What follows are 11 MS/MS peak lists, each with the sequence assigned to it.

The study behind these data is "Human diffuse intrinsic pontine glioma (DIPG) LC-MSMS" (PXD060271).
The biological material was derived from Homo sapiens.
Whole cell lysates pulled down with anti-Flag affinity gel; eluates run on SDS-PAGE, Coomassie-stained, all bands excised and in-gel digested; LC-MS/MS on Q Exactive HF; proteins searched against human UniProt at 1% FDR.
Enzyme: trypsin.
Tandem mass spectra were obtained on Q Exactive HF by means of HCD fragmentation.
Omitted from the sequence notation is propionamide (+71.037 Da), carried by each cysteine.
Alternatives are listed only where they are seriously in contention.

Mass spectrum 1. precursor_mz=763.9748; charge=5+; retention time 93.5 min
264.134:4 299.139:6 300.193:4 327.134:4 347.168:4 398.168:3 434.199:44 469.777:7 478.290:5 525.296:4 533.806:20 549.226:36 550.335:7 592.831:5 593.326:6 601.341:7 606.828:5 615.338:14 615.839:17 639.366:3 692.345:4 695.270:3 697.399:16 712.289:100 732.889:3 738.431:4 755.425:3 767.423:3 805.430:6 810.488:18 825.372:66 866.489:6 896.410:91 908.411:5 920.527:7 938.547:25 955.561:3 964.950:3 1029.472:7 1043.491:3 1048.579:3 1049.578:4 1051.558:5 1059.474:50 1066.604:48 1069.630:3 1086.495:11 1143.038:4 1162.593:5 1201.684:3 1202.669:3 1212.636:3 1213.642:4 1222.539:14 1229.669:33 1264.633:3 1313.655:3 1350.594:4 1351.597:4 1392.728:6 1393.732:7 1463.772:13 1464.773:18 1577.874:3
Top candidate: HREELSDYEERIEELENLLQQGGSGVIETDLSK
Chance of being right: 0.90
Not ruled out: none
Peak identities: b7 2+ = 434.199; y6 = 692.345; y7 = 805.430; b14 2+ = 908.411; b15 2+ = 964.950; b16 2+ = 1029.472; b17 2+ = 1086.495; b18 2+ = 1143.038; y12 = 1162.593

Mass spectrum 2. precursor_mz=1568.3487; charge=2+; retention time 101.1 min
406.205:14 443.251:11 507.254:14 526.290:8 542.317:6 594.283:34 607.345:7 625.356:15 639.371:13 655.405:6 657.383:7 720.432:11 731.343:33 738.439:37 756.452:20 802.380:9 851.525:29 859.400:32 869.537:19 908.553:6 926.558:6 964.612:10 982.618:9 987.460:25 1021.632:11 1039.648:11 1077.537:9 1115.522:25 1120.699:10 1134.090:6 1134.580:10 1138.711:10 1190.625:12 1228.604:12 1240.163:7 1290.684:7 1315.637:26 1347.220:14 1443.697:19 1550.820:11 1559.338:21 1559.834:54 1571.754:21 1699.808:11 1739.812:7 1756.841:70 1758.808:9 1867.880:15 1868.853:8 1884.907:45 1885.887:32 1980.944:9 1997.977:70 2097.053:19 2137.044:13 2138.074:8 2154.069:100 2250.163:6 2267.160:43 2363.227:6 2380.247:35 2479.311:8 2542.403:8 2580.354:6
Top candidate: LTLDLTVLLGVLQGQQQSLQQGAHSTGSSR
Chance of being right: 0.99
Not ruled out: none
Peak identities: y4 = 406.205; b4 = 443.251; y5 = 507.254; y6 = 594.283; b6-H2O = 639.371; b6 = 657.383; y7 = 731.343; b7-H2O = 738.439; b7 = 756.452; y8 = 802.380; b8-H2O = 851.525; y9 = 859.400; b8 = 869.537; b9-H2O = 964.612; b9 = 982.618; y10 = 987.460; b10-H2O = 1021.632; b10 = 1039.648; y21 2+ = 1077.537; y11 = 1115.522; b11-H2O = 1120.699; y22 2+ = 1134.090; b11 = 1138.711; y23 2+ = 1190.625; y12 = 1228.604; y24 2+ = 1240.163; y25 2+ = 1290.684; y13 = 1315.637; y26 2+ = 1347.220; y14 = 1443.697; p-H2O 2+ = 1559.338; p-NH3 2+ = 1559.834; y15 = 1571.754; y16 = 1699.808; y17-NH3 = 1739.812; y17 = 1756.841; y18-NH3 = 1867.880; y18 = 1884.907; y19-NH3 = 1980.944; y19 = 1997.977; y20 = 2097.053; y21-NH3 = 2137.044; y21 = 2154.069; y22 = 2267.160; y23-NH3 = 2363.227; y23 = 2380.247; y24 = 2479.311; b24 = 2542.403; y25 = 2580.354

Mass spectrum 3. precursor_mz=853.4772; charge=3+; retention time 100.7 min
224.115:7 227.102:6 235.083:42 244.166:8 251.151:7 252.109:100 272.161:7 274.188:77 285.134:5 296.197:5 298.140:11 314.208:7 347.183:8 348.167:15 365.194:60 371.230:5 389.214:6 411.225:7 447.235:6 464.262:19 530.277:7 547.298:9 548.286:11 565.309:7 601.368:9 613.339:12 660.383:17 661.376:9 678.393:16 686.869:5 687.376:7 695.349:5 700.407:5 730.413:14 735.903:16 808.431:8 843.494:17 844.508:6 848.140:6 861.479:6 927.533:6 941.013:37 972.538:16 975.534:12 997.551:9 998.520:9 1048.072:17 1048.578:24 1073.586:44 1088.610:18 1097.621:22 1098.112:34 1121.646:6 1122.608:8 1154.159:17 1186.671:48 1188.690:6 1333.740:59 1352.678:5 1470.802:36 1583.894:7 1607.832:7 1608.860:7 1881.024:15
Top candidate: NHLVTLPEAIHFLTEIEVLDVR
Chance of being right: 0.99
Not ruled out: none
Peak identities: a2 = 224.115; PE internal = 227.102; b2-NH3 = 235.083; HL internal = 251.151; b2 = 252.109; y2 = 274.188; HF internal = 285.134; LVT-H2O internal = 296.197; PEA internal = 298.140; LVT internal = 314.208; b3-H2O = 347.183; b3-NH3 = 348.167; b3 = 365.194; y3 = 389.214; LPEA internal = 411.225; b4-NH3 = 447.235; b4 = 464.262; b5-H2O = 547.298; b5-NH3 = 548.286; b5 = 565.309; y5 = 601.368; b11 2+ = 613.339; b6-H2O = 660.383; b6-NH3 = 661.376; b6 = 678.393; b12 2+ = 686.869; b12 2+ M+1 = 687.376; PEAIHF internal = 695.349; y6 = 730.413; y12 2+ = 735.903; y7 = 843.494; y16 2+ = 941.013; y8 = 972.538; b9 = 975.534; y17 2+ = 997.551; y18 2+ = 1048.072; y18 2+ M+1 = 1048.578; y9 = 1073.586; b10 = 1088.610; y19 2+ = 1097.621; y20 2+ = 1154.159; y10 = 1186.671; y11 = 1333.740; y12 = 1470.802; y13 = 1583.894; y16 = 1881.024

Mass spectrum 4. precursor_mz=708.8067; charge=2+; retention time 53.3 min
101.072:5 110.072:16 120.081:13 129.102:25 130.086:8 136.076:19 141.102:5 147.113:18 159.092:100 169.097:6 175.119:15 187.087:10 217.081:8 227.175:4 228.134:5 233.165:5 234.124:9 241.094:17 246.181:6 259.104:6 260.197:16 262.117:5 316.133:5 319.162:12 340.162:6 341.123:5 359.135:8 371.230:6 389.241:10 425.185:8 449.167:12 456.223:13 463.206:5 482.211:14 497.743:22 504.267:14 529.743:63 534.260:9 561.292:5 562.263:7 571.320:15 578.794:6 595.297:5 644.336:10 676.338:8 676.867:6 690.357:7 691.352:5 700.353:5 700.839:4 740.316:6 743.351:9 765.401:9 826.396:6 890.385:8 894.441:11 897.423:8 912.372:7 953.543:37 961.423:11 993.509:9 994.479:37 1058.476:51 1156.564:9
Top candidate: DGWPAM(+15.99)CIHGDK
Chance of being right: 0.99
Not ruled out: none
Peak identities: H immonium = 110.072; y1-H2O = 129.102; y1-NH3 = 130.086; y1 = 147.113; W immonium = 159.092; PAM(+15.99) internal = 316.133; y3 = 319.162; b3-H2O = 341.123; b3 = 359.135; y4 = 456.223; y9-CH4SO 2+ = 497.743; y9 2+ = 529.743; y6 = 743.351; y7 = 890.385; y8-CH4SO = 897.423; y8 = 961.423; y9-CH4SO = 994.479; y9 = 1058.476

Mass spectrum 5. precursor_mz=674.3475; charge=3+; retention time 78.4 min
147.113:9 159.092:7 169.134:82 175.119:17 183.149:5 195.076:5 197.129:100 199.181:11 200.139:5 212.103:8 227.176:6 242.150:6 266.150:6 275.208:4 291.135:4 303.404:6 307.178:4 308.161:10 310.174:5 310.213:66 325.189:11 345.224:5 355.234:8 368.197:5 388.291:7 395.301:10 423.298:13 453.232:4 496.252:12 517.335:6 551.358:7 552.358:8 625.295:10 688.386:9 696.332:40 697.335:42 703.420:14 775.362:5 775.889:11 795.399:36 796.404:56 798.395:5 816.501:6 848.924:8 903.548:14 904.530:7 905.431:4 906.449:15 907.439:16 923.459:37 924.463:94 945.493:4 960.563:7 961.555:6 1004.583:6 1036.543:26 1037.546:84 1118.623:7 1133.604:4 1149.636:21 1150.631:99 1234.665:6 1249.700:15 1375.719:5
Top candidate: NPLFCGAENTSLWELKK
Chance of being right: 0.90
Not ruled out: none
Peak identities: y1 = 147.113; W immonium = 159.092; b2-NH3 = 195.076; b2 = 212.103; y2 = 275.208; b3-H2O = 307.178; b3-NH3 = 308.161; b3 = 325.189; y3 = 388.291; y4 = 517.335; y5 = 703.420; y6 = 816.501; y14 2+ = 848.924; y16-NH3 2+ = 945.493; y8 = 1004.583; y9 = 1118.623; y12 = 1375.719

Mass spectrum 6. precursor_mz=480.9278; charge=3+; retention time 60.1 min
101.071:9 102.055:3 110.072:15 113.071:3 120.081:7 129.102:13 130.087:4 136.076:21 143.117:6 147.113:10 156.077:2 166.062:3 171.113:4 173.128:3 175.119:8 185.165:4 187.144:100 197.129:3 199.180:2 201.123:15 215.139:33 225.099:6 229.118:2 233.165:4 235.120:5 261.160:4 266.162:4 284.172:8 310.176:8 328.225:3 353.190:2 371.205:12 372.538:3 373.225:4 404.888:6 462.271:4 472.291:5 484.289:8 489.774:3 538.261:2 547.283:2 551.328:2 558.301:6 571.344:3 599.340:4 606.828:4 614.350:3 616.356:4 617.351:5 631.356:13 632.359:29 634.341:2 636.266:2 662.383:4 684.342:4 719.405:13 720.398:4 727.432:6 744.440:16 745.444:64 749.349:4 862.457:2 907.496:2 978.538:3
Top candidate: DLPHAVQETFKR
Chance of being right: 0.90
Not ruled out: none
Peak identities: Q immonium = 101.071; E immonium = 102.055; H immonium = 110.072; F immonium = 120.081; y1 = 175.119; a2 = 201.123; b2 = 229.118; y9 3+ = 372.538; y10 3+ = 404.888; y8 2+ = 489.774; y4 = 551.328; y9 2+ = 558.301; y10 2+ = 606.828; y7 = 907.496; y8 = 978.538

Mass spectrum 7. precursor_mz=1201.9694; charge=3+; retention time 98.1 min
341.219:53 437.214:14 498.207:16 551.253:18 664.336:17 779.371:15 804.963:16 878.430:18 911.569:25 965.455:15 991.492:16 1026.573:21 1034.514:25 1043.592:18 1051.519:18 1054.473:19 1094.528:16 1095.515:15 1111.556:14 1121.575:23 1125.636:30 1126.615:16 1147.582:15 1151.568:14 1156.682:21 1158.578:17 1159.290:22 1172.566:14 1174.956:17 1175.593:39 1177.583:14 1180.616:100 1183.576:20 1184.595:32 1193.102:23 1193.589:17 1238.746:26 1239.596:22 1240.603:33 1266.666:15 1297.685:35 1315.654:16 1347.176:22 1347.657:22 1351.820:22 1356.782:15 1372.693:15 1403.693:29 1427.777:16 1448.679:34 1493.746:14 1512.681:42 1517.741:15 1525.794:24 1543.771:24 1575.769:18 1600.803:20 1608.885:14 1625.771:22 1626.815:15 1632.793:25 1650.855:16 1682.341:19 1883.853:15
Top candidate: IQVLTDKIDVLLQQIEELGSEGKVEEAQGM(+15.99)M(+15.99)K
Chance of being right: 0.90
Not ruled out: none
Peak identities: b3 = 341.219; y4 = 498.207; b8 = 911.569; b9 = 1026.573; y9 = 1054.473; y30 3+ = 1121.575; b10 = 1125.636; y21-CH4SO 2+ = 1151.568; y21 2+ = 1183.576; b11 = 1238.746; y11 = 1239.596; y11 M+1 = 1240.603; y24 2+ = 1347.176; b12 = 1351.820; y25 2+ = 1403.693; y14-CH4SO = 1448.679; y14 = 1512.681; y28 2+ = 1575.769; y15 = 1625.771; y17 = 1883.853

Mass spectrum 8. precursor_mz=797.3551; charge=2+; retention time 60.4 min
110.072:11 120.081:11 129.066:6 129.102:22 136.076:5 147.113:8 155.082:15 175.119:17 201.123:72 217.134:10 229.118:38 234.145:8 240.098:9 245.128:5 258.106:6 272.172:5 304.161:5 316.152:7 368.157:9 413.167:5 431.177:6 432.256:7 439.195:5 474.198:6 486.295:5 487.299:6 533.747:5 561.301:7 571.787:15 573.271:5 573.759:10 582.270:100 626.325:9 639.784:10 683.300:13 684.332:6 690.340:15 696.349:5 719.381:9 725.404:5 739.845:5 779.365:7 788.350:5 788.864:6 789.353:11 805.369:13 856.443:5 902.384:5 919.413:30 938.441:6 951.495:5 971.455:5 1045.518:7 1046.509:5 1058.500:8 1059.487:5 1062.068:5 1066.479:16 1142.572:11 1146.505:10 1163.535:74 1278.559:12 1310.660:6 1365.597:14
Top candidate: DLSDPFNDEEKER
Chance of being right: 0.99
Not ruled out: none
Peak identities: F immonium = 120.081; y1 = 175.119; a2 = 201.123; PF-CO internal = 217.134; b2 = 229.118; PF internal = 245.128; y2 = 304.161; b3 = 316.152; b4-H2O = 413.167; b4 = 431.177; y3 = 432.256; DPFN internal = 474.198; y8 2+ = 533.747; y4 = 561.301; y9-H2O 2+ = 573.271; y9-NH3 2+ = 573.759; y9 2+ = 582.270; y10 2+ = 639.784; y11 2+ = 683.300; y5 = 690.340; y12 2+ = 739.845; p-H2O 2+ = 788.350; y6 = 805.369; y7-NH3 = 902.384; y7 = 919.413; y8 = 1066.479; y9-NH3 = 1146.505; y9 = 1163.535; y10 = 1278.559; y11 = 1365.597

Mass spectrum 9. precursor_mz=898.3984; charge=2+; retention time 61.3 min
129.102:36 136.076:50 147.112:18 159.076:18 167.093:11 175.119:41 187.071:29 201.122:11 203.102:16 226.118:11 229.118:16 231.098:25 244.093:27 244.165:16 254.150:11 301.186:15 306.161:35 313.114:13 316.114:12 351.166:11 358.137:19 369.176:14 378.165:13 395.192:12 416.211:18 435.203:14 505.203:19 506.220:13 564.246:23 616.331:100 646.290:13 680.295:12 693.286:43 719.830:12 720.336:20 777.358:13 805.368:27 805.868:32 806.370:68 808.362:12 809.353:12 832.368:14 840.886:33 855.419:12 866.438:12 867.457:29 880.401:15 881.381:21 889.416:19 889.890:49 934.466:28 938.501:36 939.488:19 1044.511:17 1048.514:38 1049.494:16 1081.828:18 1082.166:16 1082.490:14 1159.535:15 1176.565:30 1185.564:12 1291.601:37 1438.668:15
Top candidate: DAGNFDQNKLEEEMR
Chance of being right: 0.99
Not ruled out: none
Peak identities: a2 = 159.076; y1 = 175.119; b2 = 187.071; b3 = 244.093; y2 = 306.161; b4 = 358.137; y3 = 435.203; b5 = 505.203; y4 = 564.246; y5 = 693.286; y11 2+ = 719.830; y11 2+ M+1 = 720.336; y13 2+ = 805.368; y13 2+ M+1 = 805.868; y6 = 806.370; y14-NH3 2+ = 832.368; y14 2+ = 840.886; p-NH3 2+ = 889.890; y7 = 934.466; y8 = 1048.514; y9-NH3 = 1159.535; y9 = 1176.565; y10 = 1291.601; y11 = 1438.668

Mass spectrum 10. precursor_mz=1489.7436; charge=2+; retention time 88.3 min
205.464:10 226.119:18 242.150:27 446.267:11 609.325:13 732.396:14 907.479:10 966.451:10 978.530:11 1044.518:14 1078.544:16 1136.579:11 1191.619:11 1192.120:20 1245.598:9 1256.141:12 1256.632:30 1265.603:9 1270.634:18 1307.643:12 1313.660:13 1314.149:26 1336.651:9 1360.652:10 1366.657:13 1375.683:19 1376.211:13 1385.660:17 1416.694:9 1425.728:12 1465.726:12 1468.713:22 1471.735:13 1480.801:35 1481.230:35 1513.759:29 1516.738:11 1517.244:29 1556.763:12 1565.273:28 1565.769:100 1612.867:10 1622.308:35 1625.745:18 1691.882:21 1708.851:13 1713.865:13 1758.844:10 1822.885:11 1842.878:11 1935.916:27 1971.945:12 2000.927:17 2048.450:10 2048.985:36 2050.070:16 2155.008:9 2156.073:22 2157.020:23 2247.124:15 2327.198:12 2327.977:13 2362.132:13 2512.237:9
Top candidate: LDIFKDFQEETVKDYEAGQLYGLEK
Chance of being right: 0.99
Not ruled out: none
Peak identities: y4 = 446.267; y5 = 609.325; b6 = 732.396; y8 = 907.479; y9 = 978.530; b9 = 1136.579; y21 2+ = 1245.598; b10 = 1265.603; y11 = 1270.634; b11 = 1366.657; y23 2+ = 1375.683; y12 = 1385.660; b24 2+ = 1416.694; b12 = 1465.726; p-NH3 2+ = 1481.230; y13 = 1513.759; b14 = 1708.851; y15 = 1713.865; y16 = 1842.878; y17 = 1971.945; b16 = 2000.927; y19 = 2247.124; y20 = 2362.132

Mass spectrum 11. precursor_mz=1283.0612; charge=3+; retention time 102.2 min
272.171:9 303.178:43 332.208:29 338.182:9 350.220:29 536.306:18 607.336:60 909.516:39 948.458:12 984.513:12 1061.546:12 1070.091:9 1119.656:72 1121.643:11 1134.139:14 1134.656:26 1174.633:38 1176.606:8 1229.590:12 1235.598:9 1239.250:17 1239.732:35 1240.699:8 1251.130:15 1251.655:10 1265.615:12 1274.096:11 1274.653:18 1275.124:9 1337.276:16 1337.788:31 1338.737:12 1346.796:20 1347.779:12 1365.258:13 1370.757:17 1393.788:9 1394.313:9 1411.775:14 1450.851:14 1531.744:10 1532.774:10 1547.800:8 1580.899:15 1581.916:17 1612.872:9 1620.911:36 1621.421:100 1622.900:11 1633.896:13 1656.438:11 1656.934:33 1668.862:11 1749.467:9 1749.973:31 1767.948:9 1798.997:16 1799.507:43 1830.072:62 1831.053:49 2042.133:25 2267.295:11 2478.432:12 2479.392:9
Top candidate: HIVWAPEDLLPVPLPKPDPVSSINLPLPPLIADQR
Chance of being right: 0.90
Not ruled out: none
Peak identities: y2 = 303.178; b3-H2O = 332.208; b3 = 350.220; b4 = 536.306; b5 = 607.336; y8 = 909.516; b8 = 948.458; b9 = 1061.546; y10 = 1119.656; y21 2+ = 1134.139; b10 = 1174.633; y25 2+ = 1337.276; y25 2+ M+1 = 1337.788; y12 = 1346.796; b12 = 1370.757; y26 2+ = 1393.788; b14 = 1580.899; b14 M+1 = 1581.916; y30 2+ = 1620.911; y30 2+ M+1 = 1621.421; y15 = 1633.896; y31 2+ = 1656.438; y31 2+ M+1 = 1656.934; y32 2+ = 1749.467; y32 2+ M+1 = 1749.973; y33 2+ = 1798.997; y33 2+ M+1 = 1799.507; y17 = 1830.072; y19 = 2042.133; y21 = 2267.295